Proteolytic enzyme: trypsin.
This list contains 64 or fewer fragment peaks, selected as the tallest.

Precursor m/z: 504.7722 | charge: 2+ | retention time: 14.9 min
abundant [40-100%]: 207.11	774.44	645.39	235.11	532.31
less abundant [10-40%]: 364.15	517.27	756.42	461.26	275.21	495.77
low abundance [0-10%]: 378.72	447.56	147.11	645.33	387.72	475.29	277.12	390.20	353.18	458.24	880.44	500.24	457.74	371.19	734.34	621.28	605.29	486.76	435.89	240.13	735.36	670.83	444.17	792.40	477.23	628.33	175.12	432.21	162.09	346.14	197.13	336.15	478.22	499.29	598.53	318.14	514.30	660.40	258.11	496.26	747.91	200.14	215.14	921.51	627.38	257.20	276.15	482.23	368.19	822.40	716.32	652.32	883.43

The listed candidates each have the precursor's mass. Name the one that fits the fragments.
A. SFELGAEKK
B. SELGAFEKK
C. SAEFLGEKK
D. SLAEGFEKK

SFELGAEKK, labeled A.

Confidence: 0.99
Marked peaks: {"147.11": "y1", "207.11": "a2", "235.11": "b2", "257.20": "y2-18", "258.11": "internal GAE", "275.21": "y2", "277.12": "internal FE", "336.15": "a3", "346.14": "b3-18", "364.15": "b3", "371.19": "internal ELGA", "378.72": "y7-18^2+", "387.72": "y7^2+", "390.20": "internal FEL", "461.26": "y8^2+", "475.29": "y4", "477.23": "b4", "495.77": "p-18^2+", "496.26": "p-17^2+", "514.30": "y5-18", "532.31": "y5", "605.29": "b6", "627.38": "y6-18", "645.39": "y6", "716.32": "b7-18", "734.34": "b7", "756.42": "y7-18", "774.44": "y7", "921.51": "y8"}